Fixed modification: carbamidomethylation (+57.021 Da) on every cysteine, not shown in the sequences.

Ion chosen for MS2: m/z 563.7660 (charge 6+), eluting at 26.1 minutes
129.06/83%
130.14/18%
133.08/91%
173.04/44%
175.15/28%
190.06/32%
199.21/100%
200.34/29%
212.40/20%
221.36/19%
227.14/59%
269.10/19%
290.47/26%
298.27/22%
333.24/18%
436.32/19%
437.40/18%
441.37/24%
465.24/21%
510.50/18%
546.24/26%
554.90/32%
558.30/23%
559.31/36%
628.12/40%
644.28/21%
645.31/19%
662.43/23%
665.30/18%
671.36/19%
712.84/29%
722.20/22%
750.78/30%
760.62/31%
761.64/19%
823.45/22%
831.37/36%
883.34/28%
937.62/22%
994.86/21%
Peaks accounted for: b7 (831.37), y12++ (760.62), y18+++ (750.78), y1 (175.15), y3 (441.37), y10++ (662.43), b6 (671.36), y3++ (221.36), y5 (665.30), y5++ (333.24)
Best candidate: NLREGTCPEAPTDECKPVKWCALSHHER
How sure: highly likely, 90%
Close rivals: none
PTMs: only the fixed ones | Chemical formula: C141H221N45O46S3 | Theoretical neutral mass: 3376.5499 Da | Error: +0.7 ppm | Share of listed intensity explained: 20% | Cleavages seen: 8 of 27 | Organism: Homo sapiens | Observed mass: 3376.552 Da

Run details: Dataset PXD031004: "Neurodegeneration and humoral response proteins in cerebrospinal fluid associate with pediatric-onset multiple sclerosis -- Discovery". In terms of species, the sample is from Homo sapiens. Sample conditions: material: cerebrospinal fluid; time: first demyelinating attack. The proteins had been digested by trypsin. MS instrument: Orbitrap Fusion. MS2 resolution: low (0.5 m/z tolerance).